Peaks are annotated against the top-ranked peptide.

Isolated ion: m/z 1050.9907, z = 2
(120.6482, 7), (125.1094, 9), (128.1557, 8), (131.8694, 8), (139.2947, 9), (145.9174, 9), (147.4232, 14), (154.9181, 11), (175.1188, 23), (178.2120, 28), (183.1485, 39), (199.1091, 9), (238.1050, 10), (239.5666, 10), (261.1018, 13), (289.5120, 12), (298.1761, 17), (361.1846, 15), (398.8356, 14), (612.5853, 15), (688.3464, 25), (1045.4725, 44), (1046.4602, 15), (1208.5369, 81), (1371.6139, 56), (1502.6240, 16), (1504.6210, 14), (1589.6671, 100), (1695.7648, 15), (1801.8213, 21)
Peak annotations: y(1) +R at 175.1188; y(3) +AD at 361.1846; y(6) +PMV at 688.3464; y(9) +ENN at 1045.4725; y(10) +Y at 1208.5369; y(11) +Y at 1371.6139; y(12) +M at 1502.6240; y(13) +S at 1589.6671; int TP at 199.1091; int PIS at 298.1761
Peptide: VTTPISMYYENNPMVADR (90%)
Molecular formula: C91H141N23O30S2
Theoretical neutral mass: 2099.9656 Da
Explained intensity: 58%
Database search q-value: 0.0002
Protein: Uncharacterized protein LOC113507609 isoform X1 (LOC113507609, A0A7E5X1H3)
Location: 420-437
Taxon: Trichoplusia ni
Stretches of unproven order: V1-I5, E10-N12, P13-V15, A16-D17

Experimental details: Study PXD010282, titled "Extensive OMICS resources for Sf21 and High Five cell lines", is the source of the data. Organisms in this study: Spodoptera frugiperda and Trichoplusia ni. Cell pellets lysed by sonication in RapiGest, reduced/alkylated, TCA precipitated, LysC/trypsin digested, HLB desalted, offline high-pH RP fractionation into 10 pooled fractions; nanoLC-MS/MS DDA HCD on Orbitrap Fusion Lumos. Conditions of this sample: strain: High Five; material: cells; extract: tryptic peptides, high pH reversed-phase prefractionated; method: MaxQuant Andromeda peak list, HCD FTMS. enzyme=trypsin. The peak lists were processed by MaxQuant, which moves fragments of known charge to their 1+ m/z.